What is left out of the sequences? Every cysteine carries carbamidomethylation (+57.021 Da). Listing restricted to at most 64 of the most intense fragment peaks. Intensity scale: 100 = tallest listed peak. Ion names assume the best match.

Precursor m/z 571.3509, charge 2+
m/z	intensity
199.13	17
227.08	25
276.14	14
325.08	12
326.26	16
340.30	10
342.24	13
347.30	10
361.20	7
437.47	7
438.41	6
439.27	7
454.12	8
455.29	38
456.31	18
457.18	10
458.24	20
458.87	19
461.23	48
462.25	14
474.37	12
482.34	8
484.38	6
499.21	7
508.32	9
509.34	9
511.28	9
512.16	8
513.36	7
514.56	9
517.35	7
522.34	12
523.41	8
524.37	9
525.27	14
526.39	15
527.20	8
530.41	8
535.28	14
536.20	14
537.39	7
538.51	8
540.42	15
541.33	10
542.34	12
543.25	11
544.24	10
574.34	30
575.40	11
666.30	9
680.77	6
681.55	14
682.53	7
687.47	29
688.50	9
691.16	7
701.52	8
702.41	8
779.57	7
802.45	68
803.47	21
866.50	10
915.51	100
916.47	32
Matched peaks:
199.13  a2
227.08  b2
276.14  y2
340.30  b3
347.30  y3
455.29  b4
458.24  y8 2+
461.23  y4
462.25  y4 iso1
540.42  a5
574.34  y5
575.40  y5 iso1
681.55  b6
682.53  b6 iso1
687.47  y6
688.50  y6 iso1
802.45  y7
803.47  y7 iso1
866.50  b8
915.51  y8
916.47  y8 iso1
Hits:
1) ILIDILNATR [99%]
Modified residues: none | Calculated mass: 1140.6867 Da | Mass error: +0.5 ppm | Matched intensity: 56% | Backbone bonds with an ion: 7 of 9 | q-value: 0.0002 | Protein: Sister chromatid cohesion protein (TCDM_00682, V5C1B1) | Location: 220-229 | Observed mass: 1140.687 Da

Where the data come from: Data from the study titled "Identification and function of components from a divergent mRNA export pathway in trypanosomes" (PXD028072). Sample: Trypanosoma cruzi Dm28c. Conditions of this sample: strain: Dm28c; genotype: wild type. Digested with trypsin. Run on LTQ Orbitrap XL ETD. Fragment tolerance: 0.5 m/z.